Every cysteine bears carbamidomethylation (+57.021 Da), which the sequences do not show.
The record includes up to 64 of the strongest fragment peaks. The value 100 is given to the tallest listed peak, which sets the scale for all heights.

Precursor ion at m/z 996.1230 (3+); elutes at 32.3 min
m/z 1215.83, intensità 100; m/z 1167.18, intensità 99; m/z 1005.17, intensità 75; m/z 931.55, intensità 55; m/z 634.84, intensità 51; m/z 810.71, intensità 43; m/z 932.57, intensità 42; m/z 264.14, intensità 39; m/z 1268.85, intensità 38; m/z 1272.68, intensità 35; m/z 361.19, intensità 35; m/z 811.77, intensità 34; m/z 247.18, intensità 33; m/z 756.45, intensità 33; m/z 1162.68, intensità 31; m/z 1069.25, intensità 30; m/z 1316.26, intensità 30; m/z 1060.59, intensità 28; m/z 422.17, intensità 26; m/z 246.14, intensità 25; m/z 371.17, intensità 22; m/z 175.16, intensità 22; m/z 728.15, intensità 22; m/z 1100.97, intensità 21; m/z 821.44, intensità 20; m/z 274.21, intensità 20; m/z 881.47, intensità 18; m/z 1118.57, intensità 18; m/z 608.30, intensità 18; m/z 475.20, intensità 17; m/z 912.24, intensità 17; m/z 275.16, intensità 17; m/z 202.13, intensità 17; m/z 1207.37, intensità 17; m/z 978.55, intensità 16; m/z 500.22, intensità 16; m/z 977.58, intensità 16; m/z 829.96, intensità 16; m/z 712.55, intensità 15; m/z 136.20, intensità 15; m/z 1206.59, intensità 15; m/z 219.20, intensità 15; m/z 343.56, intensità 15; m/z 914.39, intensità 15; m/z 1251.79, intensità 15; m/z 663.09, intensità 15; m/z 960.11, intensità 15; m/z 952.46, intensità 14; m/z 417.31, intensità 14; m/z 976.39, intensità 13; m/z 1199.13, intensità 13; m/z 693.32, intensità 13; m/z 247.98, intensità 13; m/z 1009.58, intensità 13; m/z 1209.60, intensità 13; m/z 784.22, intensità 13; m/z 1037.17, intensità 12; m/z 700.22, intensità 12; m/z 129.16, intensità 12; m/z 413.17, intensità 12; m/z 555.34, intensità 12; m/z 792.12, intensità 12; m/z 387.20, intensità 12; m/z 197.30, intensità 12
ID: QYSNPPVQGEVM(+15.99)EGADNQGAGEQGRPVR (highly likely, 90%)
Modified residues: oxidation on M12
Error: -5.5 ppm
Intensity explained: 30%
Cleavages seen: 11 of 27
From protein: Y-box-binding protein 1 (YBX1, P67809)
Species: Homo sapiens
Ion assignments:
136.20	imm. Y
175.16	y1
247.18	b4++
264.14	a2
274.21	y2
361.19	b3-H2O
371.17	y3
475.20	b4-H2O
634.84	y12++
712.55	y6
728.15	y14++
756.45	y15++
881.47	y8-NH3
914.39	b8
1009.58	b19++ or y10-NH3
1037.17	y20++
1100.97	y21++
1199.13	y23++
1251.79	y12-NH3
1268.85	y12

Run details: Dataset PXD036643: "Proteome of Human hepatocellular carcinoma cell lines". The sample was obtained from Homo sapiens. Sample conditions: run type: fraction series; strain: HCCLM3; material: cultured cells; health: hepatocellular carcinoma; medium: DMEM with 10% fetal bovine serum; extract: whole-cell lysate tryptic peptides, high-pH reversed-phase fractionated; fraction: 2. The sample was digested using trypsin. These are HCD spectra acquired on Q Exactive HF. MS2 resolution: low (0.5 m/z tolerance).